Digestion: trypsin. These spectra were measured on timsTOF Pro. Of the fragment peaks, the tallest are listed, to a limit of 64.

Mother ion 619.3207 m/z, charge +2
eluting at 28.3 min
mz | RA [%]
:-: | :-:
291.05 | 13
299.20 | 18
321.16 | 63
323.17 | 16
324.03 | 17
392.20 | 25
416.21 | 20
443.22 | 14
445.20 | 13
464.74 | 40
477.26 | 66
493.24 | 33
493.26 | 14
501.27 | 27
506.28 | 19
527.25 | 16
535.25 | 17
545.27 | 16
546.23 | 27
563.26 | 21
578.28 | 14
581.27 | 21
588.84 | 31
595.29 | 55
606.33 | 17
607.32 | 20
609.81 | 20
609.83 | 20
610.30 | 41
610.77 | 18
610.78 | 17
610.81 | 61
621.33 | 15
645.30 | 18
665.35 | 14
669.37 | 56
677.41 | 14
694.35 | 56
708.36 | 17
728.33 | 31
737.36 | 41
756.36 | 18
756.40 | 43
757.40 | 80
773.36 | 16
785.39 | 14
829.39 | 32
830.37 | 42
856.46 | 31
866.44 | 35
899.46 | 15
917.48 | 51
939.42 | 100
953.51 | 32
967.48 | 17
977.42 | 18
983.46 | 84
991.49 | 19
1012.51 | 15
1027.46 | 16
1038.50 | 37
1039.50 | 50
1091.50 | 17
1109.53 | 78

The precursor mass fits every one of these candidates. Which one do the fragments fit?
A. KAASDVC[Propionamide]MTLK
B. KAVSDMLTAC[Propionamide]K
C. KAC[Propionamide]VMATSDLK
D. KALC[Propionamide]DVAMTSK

B
b and y ions that find a matching peak: 3 for A, 12 for B, 3 for C and 3 for D.

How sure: 0.99
Peak labels:
299.20 → b3
321.16 → y2
392.20 → y3
493.24 → y4
501.27 → b5
606.33 → y5
610.30 → precursor-H2O(2+)
610.81 → precursor-NH3(2+)
737.36 → y6
899.46 → b9-H2O
917.48 → b9
939.42 → y8
1038.50 → y9
1091.50 → b10
1109.53 → y10